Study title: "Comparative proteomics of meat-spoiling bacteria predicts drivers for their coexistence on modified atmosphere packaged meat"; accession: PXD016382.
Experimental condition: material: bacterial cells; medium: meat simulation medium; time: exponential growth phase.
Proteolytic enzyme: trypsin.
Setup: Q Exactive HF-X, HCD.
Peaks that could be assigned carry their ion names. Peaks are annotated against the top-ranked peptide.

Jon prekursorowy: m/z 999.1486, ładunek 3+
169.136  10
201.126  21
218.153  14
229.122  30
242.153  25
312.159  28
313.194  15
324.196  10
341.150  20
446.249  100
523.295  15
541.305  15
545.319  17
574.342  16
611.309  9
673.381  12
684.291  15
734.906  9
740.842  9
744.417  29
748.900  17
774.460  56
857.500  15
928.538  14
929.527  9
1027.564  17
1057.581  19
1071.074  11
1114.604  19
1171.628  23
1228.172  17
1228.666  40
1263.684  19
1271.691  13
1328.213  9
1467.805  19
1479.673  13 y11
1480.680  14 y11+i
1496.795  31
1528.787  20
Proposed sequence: LENYINDHYQLLPLEYDGWEEWR
Chance of being right: 60%
Other contenders: n/a